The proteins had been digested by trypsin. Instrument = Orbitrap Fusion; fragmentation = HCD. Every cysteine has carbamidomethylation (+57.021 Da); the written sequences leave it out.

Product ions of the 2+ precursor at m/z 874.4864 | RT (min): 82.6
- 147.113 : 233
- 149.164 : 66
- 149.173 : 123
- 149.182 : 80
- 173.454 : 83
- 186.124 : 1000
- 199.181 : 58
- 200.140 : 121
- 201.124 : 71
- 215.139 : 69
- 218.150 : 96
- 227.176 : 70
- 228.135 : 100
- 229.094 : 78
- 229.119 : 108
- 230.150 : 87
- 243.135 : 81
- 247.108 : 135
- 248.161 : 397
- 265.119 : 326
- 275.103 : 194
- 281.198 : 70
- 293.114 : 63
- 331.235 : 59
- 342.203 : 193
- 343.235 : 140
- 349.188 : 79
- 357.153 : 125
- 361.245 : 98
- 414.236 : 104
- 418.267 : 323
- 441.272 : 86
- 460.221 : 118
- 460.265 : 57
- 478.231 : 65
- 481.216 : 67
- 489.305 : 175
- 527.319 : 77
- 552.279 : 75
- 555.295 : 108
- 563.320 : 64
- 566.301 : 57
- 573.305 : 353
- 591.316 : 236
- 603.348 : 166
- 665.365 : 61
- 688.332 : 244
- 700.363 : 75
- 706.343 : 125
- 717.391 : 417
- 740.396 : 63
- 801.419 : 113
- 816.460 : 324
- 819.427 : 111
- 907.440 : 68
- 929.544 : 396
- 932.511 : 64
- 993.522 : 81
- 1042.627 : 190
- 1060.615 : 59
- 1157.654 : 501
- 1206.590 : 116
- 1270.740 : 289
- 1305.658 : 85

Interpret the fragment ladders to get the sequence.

The precursor sits at m/z 874.4864 with charge 2+, so the neutral mass is 1746.958 Da.

y fragments, read from the C-terminus, starting with one water and one proton (19.018):
y1 147.113: +128.095 = K
y2 248.161: +101.048 = T
y3 361.245: +113.084 = L/I
y4 418.267: +57.022 = G
y5 489.305: +71.038 = A
y6 603.348: +114.043 = N
y7 717.391: +114.043 = N
y8 816.460: +99.069 = V
y9 929.544: +113.084 = L/I
y10 1042.627: +113.083 = L/I
y11 1157.654: +115.027 = D
y12 1270.740: +113.086 = L/I
Step from the last y ion to MH+: 477.23 = an unresolved gap

b ladder, starting at 1.007 for a proton, read from the N-terminus:
b2 293.114: +292.107 = a gap, perhaps E + Y
b4 478.231: +185.117 = a gap, perhaps G + K
b5 591.316: +113.085 = L/I
b6 706.343: +115.027 = D
b7 819.427: +113.084 = L/I
b8 932.511: +113.084 = L/I

These singly charged ions give only part of the sequence: [gap 292.107][gap 185.117]LDLLVNNAGLTK. Any L could be I.

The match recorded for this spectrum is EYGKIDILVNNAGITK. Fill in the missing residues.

292.107: EY, 292.106 by calculation
185.117: GK, 185.116 by calculation
Calculated mass 1746.952 Da; observed 1746.958 Da.

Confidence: 99%
Explained peaks:
186.124	int(GK)
1157.654	y11
717.391	y7
248.161	y2
929.544	y9
265.119	a2
816.460	y8
418.267	y4
1270.740	y12
688.332	b6-18
591.316	b5
147.113	y1
275.103	b2-18
342.203	int(IDI)
1042.627	y10
489.305	y5
603.348	y6
343.235	y3-18
357.153	int(NNAG)
706.343	b6
460.221	b4-18
819.427	b7
229.119	int(ID)
414.236	int(GKID)
361.245	y3
230.150	y2-18
441.272	int(DILV)
349.188	int(YGK)
229.094	int(NN)
700.363	y7-17
201.124	int(ID-28)
227.176	int(IL)
215.139	int(IT)
478.231	b4
932.511	b8
563.320	a5
293.114	b2
199.181	int(IL-28)